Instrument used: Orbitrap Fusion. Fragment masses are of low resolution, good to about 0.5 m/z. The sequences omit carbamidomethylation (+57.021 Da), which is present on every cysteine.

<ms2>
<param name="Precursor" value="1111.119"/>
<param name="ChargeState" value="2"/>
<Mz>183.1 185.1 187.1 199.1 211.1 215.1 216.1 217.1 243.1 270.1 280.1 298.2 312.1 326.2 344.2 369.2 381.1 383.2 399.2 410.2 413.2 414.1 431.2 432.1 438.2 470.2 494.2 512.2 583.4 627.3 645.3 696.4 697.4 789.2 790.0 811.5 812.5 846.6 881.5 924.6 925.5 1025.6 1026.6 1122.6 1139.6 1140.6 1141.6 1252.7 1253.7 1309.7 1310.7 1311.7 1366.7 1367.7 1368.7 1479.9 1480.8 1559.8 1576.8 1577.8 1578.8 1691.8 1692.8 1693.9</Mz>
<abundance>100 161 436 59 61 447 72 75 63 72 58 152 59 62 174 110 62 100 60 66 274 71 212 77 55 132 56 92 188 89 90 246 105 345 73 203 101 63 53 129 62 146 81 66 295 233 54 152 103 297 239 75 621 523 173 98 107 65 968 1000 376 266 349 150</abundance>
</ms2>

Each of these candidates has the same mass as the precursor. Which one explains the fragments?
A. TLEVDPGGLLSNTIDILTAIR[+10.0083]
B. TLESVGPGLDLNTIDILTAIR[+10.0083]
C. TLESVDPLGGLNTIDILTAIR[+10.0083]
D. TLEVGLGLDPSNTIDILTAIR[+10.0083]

It is C, TLESVDPLGGLNTIDILTAIR[+10.0083]. Matching the b and y ions to the spectrum gives 12 for A, 19 for B, 23 for C and 12 for D.

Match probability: 0.99
Peak labels:
* 185.1 = y1
* 187.1 = a2
* 215.1 = b2
* 280.1 = y2-H2O
* 298.2 = y2
* 326.2 = b3-H2O
* 344.2 = b3
* 369.2 = y3
* 413.2 = b4-H2O
* 414.1 = b4-H2O isotope
* 431.2 = b4
* 432.1 = b4 isotope
* 470.2 = y4
* 512.2 = b5-H2O
* 583.4 = y5
* 627.3 = b6-H2O or y11++
* 645.3 = b6
* 696.4 = y6
* 697.4 = y6 isotope
* 789.2 = y15++
* 811.5 = y7
* 812.5 = y7 isotope
* 846.6 = y16++
* 924.6 = y8
* 925.5 = y8 isotope
* 1025.6 = y9
* 1026.6 = y9 isotope
* 1122.6 = y10-NH3
* 1139.6 = y10
* 1140.6 = y10 isotope
* 1252.7 = y11
* 1253.7 = y11 isotope
* 1309.7 = y12
* 1310.7 = y12 isotope
* 1366.7 = y13
* 1367.7 = y13 isotope
* 1479.9 = y14
* 1480.8 = y14 isotope
* 1559.8 = y15-NH3
* 1576.8 = y15
* 1577.8 = y15 isotope
* 1691.8 = y16